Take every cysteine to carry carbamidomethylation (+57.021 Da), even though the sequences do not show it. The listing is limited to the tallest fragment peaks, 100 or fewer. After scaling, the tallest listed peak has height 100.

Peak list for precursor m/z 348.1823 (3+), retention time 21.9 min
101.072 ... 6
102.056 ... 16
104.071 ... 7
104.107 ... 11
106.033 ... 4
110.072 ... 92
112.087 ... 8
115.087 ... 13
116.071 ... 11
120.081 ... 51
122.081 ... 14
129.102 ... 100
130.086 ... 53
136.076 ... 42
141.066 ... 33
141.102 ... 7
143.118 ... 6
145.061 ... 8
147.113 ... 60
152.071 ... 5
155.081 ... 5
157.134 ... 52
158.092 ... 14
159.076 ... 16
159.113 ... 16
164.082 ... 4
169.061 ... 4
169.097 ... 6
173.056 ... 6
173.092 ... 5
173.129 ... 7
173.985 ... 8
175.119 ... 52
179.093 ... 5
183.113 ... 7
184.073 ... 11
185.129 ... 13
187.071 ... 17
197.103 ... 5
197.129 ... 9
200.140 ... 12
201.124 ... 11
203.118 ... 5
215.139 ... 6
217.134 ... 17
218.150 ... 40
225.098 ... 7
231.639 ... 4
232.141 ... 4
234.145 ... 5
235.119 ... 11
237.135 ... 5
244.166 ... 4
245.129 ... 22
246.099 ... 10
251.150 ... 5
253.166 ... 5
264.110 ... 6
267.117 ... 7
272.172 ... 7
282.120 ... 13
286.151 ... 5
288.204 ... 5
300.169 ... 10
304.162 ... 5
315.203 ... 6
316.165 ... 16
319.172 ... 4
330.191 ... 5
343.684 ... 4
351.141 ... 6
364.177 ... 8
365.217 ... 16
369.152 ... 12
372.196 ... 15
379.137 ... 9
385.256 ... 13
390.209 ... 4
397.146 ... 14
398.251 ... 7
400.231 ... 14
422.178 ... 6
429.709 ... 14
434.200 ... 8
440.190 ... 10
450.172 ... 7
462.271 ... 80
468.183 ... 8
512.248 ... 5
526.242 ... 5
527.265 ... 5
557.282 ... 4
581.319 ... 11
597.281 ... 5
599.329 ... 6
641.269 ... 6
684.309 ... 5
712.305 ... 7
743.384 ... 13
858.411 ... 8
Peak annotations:
147.113: y1 +K
218.150: y2 +A
365.217: y3 +F
183.113: y3^2
462.271: y4 +P
231.639: y4^2
599.329: y5 +H
300.169: y5^2
343.684: y6^2 +S
743.384: y7 +G
372.196: y7^2
858.411: y8 +D
429.709: y8^2
185.129: b2 +LA
129.102: y1-18
130.086: y1-17
200.140: y2-18
201.124: y2-17
157.134: a2
264.110: int. GSH-18
282.120: int. GSH
316.165: int. PFA
397.146: int. DGSH
110.072: imm H
120.081: imm F
Possible sequences:
  LADGSHPFAK | confident
PTMs: none
Elemental formula: C47H71N13O14
Share of listed intensity explained: 50%
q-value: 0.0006
Neutral mass: 1041.525 Da

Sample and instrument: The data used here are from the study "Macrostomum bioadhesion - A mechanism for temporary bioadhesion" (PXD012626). The sample was sourced from Macrostomum lignano. Sample conditions: strain: DV1. Proteolytic enzyme: trypsin. Precursors were fragmented using HCD; instrument: Q Exactive.